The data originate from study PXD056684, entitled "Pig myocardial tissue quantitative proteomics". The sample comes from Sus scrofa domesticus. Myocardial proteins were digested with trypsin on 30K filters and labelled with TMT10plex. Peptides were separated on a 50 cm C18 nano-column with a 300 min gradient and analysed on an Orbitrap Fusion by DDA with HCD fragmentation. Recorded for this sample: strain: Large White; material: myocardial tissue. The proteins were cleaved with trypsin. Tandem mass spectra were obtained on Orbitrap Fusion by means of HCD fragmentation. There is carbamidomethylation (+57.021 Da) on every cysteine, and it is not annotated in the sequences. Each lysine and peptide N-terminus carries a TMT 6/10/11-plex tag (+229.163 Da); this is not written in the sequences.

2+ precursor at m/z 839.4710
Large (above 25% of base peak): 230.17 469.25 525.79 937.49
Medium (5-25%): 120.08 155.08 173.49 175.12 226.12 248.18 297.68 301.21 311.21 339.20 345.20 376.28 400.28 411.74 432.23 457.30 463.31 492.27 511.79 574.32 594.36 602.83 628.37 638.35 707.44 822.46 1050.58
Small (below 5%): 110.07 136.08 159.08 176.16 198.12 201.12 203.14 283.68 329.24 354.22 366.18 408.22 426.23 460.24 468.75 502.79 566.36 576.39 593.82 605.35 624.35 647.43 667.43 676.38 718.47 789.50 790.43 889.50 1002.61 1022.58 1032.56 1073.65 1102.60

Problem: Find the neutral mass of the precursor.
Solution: M = (m/z − 1.00728) × 2 = 1676.927 Da.

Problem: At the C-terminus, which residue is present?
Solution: Leucine or isoleucine, symbol L/I.

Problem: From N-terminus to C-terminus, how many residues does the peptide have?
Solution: 15 residues long.

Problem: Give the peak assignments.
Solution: 110.07 imm. H; 155.08 int(PG); 159.08 int(SA); 201.12 int(LS); 203.14 y2; 226.12 int(PGA); 230.17 cleaved tag; 301.21 b1; 339.20 int(LPGA); 366.18 int(HLD); 400.28 b2; 426.23 int(PGALS); 457.30 b3; 460.24 b7-H2O^2+; 469.25 b7^2+; 525.79 b8^2+; 566.36 a4; 574.32 b9^2+; 593.82 b10-H2O^2+; 594.36 b4; 602.83 b10^2+; 628.37 y7; 638.35 b11^2+; 707.44 b5; 822.46 b6; 937.49 b7; 1022.58 a8; 1032.56 b8-H2O; 1050.58 b8

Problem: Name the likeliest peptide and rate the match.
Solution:
1. AVGHLDDLPGALSAL - 99%

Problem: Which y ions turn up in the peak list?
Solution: y2 and y7.

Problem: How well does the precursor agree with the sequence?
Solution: With a calculated m/z of 839.4723, the error comes to -1.5 ppm.

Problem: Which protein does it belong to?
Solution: Hemoglobin subunit alpha (HBA, P01965), residues 69 to 83 (other genes whose proteins hold it: 4).